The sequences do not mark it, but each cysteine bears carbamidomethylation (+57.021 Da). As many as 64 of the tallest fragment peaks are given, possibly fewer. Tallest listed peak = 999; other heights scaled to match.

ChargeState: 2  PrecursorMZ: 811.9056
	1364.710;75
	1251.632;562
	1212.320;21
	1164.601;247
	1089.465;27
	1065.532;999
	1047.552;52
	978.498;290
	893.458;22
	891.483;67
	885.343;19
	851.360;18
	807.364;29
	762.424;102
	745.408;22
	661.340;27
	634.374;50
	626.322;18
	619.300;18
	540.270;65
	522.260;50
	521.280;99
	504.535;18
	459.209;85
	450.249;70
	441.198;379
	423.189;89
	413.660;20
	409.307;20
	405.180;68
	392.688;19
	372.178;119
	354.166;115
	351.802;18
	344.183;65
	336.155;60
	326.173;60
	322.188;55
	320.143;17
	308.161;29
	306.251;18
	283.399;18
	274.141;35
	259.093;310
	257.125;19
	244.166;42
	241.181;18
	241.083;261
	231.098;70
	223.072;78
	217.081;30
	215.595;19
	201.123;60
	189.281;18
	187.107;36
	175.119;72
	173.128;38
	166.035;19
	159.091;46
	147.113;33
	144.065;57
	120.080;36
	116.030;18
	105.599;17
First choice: (+42.01)-ESISVSSEQLAQFR [0.99]
Molecular formula: C69H111N19O26
Mass error: +1.2 ppm
Share of listed intensity explained: 80%
Bonds covered: 11 of 13
Protein: Carbonic anhydrase 1 (CA1, P00915)
Location: 215-228
Precursor neutral mass: 1621.797 Da
Residues whose order the peaks leave open: E1-S2, S7-E8
Ions assigned:
mz,ion
175.119,y1
322.188,y2
450.249,y3
521.280,y4
634.374,y5
762.424,y6
978.498,y8
1065.532,y9
1164.601,y10
1251.632,y11
626.322,y11(2+)
1364.710,y12
259.093,b2
372.178,b3
459.209,b4
745.408,y6-NH3
241.083,b2-H2O
354.166,b3-H2O
441.198,b4-H2O
540.270,b5-H2O
144.065,a1
231.098,a2
344.183,a3
173.128,internal SI-CO
187.107,internal SV
201.123,internal SI
217.081,internal SE
274.141,internal SVS
120.080,F immonium

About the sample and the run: The sample was prepared from Homo sapiens. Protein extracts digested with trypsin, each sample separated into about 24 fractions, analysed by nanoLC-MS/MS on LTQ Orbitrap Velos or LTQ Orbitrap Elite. Enzyme used for proteolysis: trypsin. Fragmentation | HCD.